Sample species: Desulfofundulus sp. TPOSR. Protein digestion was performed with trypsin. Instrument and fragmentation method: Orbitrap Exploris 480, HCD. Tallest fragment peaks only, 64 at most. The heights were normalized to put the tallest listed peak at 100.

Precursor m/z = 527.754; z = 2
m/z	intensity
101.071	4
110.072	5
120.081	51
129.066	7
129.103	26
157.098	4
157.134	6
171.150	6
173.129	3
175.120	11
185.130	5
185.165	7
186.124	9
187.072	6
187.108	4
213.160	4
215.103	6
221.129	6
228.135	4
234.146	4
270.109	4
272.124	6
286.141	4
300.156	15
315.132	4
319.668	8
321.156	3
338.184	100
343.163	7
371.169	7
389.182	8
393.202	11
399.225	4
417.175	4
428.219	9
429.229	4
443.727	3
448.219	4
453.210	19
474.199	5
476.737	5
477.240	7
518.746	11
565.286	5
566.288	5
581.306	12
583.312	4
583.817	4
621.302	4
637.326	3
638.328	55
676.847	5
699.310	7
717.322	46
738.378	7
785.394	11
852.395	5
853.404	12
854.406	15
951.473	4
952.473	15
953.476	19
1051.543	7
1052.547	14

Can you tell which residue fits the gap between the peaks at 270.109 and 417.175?
They sit 147.066 apart, and that matches phenylalanine (F) (residue mass 147.068).

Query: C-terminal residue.
That is arginine (R).

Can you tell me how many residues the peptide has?
Residue count: 9.

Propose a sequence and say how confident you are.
{"[Gln->pyro-Glu]-QGTFGKDYR": "near certain"}

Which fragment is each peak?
{"Q immonium": 101.071, "F immonium": 120.081, "y1": 175.120, "GK internal": 186.124, "b3": 270.109, "y5²⁺": 319.668, "y2-NH3": 321.156, "y2": 338.184, "a4": 389.182, "y6²⁺": 393.202, "b4": 417.175, "y7²⁺": 443.727, "FGKD internal": 448.219, "y3": 453.210, "b5": 474.199, "precursor-H2O²⁺": 518.746, "y4": 581.306, "y5-NH3": 621.302, "y5": 638.328, "b7-H2O": 699.310, "b7": 717.322, "y6": 785.394}
Apparently also in the isolation window: AGVDAIVVDTAHGHSK, charge 3, m/z 526.28; its peaks: b2 129.066, b3 228.135, y2 234.146, b4 343.163, y5 565.286, y8 852.395, y9 951.473